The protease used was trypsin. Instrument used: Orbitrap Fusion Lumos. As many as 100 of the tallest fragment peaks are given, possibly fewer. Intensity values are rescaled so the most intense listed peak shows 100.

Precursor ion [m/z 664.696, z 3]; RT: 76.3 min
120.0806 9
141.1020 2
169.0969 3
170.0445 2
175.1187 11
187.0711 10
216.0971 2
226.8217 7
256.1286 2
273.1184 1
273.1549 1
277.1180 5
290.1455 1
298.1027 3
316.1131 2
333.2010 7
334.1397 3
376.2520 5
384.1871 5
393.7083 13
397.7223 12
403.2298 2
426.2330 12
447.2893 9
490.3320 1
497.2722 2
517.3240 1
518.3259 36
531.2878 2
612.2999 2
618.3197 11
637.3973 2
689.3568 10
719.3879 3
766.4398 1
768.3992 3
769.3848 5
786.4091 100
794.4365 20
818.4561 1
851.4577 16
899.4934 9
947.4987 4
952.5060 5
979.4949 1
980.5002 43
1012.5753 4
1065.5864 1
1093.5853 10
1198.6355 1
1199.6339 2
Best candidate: (+304.21)-AAAFEGELIPASQIDR
Probability: 99%
Elemental formula: C82[13C]7H143N21[15N]2O28
Calculated mass: 1991.0648 Da
Share of listed intensity explained: 87%
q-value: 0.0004
Precursor neutral mass: 1991.066 Da
Residues the ladder does not order: F4-E5
Identified fragments: 120.0806 imm F; 141.1020 PA-CO internal; 169.0969 PA internal; 175.1187 y1+; 187.0711 EG internal; 216.0971 SQ internal; 256.1286 PAS internal; 273.1184 y2-NH3+; 277.1180 FE internal; 290.1455 y2+; 298.1027 EGE-H2O internal; 316.1131 EGE internal; 334.1397 FEG internal; 376.2520 b1+; 384.1871 PASQ internal; 393.7083 y7++; 403.2298 y3+; 447.2893 b2+; 490.3320 a3+; 497.2722 PASQI internal; 518.3259 b3+; 531.2878 y4+; 612.2999 PASQID internal; 618.3197 y5+; 689.3568 y6+; 766.4398 a5+; 768.3992 y7-H2O+; 769.3848 y7-NH3+; 786.4091 y7+; 794.4365 b5+; 851.4577 b6+; 899.4934 y8+; 952.5060 a7+; 980.5002 b7+; 1012.5753 y9+; 1065.5864 a8+; 1093.5853 b8+; 1198.6355 y11+; 1199.6339 y11+ 13C